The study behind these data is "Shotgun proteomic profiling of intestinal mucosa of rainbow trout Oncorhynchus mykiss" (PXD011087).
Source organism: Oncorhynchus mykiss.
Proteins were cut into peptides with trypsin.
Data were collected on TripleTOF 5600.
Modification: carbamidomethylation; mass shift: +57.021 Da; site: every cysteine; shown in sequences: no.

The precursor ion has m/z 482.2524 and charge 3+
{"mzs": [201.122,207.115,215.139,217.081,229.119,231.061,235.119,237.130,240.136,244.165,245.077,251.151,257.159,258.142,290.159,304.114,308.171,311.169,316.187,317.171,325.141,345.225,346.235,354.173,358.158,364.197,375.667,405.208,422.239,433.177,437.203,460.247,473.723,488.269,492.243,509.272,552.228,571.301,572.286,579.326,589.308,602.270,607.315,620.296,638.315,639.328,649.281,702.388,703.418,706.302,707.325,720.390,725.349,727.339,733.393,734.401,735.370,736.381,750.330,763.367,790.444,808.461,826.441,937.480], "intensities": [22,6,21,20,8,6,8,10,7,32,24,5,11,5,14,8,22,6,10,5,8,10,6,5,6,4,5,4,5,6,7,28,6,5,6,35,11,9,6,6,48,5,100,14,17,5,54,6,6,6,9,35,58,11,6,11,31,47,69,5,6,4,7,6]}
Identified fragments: y3 422.239; y4 509.272; y5 638.315; y6 725.349; b3 308.171; b6 607.315; b7 720.390; y2-18 257.159; y2-17 258.142; y3-17 405.208; y4-17 492.243; y5-18 620.296; y6-18 707.325; y6-18^2 354.173; b3-18 290.159; b5-18 488.269; b6-18 589.308; b7-18 702.388; a6 579.326; int. SES 304.114; int. TTI 316.187
Interpretation: GIHPTTISESFQK (prob. 0.99)
Modified residues: none
Chemical formula: C64H101N17O21
Theoretical neutral mass: 1443.7358 Da
Error: -0.3 ppm
Bond coverage: 6 of 12
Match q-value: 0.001
Measured neutral mass: 1443.735 Da